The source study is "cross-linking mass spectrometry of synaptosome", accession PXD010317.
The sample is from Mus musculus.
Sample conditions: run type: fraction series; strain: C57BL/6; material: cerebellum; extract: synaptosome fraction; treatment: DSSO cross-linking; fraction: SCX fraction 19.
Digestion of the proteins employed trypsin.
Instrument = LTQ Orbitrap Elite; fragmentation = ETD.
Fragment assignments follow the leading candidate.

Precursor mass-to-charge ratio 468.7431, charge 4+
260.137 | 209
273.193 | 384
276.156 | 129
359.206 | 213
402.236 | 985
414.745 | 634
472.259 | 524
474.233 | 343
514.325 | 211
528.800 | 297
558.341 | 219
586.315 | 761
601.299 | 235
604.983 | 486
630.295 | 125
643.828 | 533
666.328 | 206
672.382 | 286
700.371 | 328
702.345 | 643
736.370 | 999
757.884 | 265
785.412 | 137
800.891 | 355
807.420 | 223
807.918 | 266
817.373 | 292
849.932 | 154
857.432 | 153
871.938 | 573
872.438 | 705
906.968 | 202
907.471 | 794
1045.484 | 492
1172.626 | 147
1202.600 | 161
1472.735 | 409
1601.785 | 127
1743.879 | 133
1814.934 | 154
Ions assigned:
276.16: y2 +EK
260.14: z2 +EK
359.21: z3 +V
474.23: z4 +D
702.35: z6 +DL
817.37: z7 +D
1045.48: z9 +DL
601.30: z10²⁺ +R
736.37: z13²⁺ +RGG
800.89: z14²⁺ +E
273.19: c3 +LAA
402.24: c4 +E
558.34: c5 +R
672.38: c7 +GG
414.75: c8²⁺ +R
472.26: c9²⁺ +D
528.80: c10²⁺ +L
586.32: c11²⁺ +D
643.83: c12²⁺ +D
700.37: c13²⁺ +L
757.88: c14²⁺ +D
807.42: c15²⁺ +V
871.94: c16²⁺ +E
1202.60: z10+H
1472.74: z13+H
1601.79: z14+H
807.92: c15²⁺ M+1
872.44: c16²⁺ M+1
Candidate: LAAERGGRDLDDLDVEK (firm)
Mods: none | Chemical formula: C77H130N24O30 | Theoretical neutral mass: 1870.9385 Da | Share of listed intensity explained: 80% | From protein: Voltage-gated delayed rectifier potassium channel KCNH1 (Kcnh1, Q60603) | Residues: 752-768 | Precursor neutral mass: 1870.943 Da